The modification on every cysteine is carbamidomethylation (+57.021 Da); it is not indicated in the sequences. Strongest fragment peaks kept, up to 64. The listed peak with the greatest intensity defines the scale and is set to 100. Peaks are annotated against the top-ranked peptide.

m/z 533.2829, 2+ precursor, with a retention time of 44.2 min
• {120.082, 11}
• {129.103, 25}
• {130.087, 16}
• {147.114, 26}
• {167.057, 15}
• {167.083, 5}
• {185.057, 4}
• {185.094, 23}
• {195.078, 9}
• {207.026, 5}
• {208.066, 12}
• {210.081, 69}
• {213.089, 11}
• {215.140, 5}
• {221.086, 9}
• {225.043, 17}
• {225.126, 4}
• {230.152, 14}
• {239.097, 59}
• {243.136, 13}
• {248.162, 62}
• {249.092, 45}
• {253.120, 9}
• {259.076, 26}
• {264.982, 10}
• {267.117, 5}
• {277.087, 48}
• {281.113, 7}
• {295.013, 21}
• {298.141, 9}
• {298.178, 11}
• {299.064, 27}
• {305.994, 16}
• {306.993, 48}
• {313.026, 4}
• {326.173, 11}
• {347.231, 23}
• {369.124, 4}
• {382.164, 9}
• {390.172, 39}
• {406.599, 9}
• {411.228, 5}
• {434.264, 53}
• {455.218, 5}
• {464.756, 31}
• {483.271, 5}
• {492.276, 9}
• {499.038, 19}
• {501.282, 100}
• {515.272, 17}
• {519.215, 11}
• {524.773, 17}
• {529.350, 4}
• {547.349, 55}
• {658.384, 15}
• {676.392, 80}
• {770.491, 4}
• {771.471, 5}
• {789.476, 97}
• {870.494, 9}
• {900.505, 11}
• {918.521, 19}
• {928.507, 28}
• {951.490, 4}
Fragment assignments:
| m/z | ion |
|---|---|
| 147.114 | y1 +K |
| 248.162 | y2 +T |
| 347.231 | y3 +V |
| 434.264 | y4 +S |
| 547.349 | y5 +L |
| 676.392 | y6 +E |
| 789.476 | y7 +L |
| 918.521 | y8 +E |
| 277.087 | b2 +M(+15.99)E |
| 390.172 | b3 +L |
| 519.215 | b4 +E |
| 129.103 | y1-H2O |
| 130.087 | y1-NH3 |
| 230.152 | y2-H2O |
| 658.384 | y6-H2O |
| 771.471 | y7-H2O |
| 900.505 | y8-H2O |
| 213.089 | b2-CH4SO |
| 259.076 | b2-H2O |
| 326.173 | b3-CH4SO |
| 455.218 | b4-CH4SO |
| 249.092 | a2 |
| 501.282 | parent-CH4SO^2 |
| 524.773 | parent-NH3^2 |
| 215.140 | internal EL-CO |
| 225.126 | internal EL-H2O |
| 243.136 | internal EL |
Sequence: M(+15.99)ELELSVTK, probability 0.99
Theoretical neutral mass: 1064.5424 Da | Share of listed intensity explained: 60% | Cleavages seen: 8 of 8 | Protein's organism: Homo sapiens | Neutral mass: 1064.551 Da | Order not fixed by the main ion series: none

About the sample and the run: Biological source: Homo sapiens. Cleavage enzyme: trypsin. How were the ions fragmented? By HCD.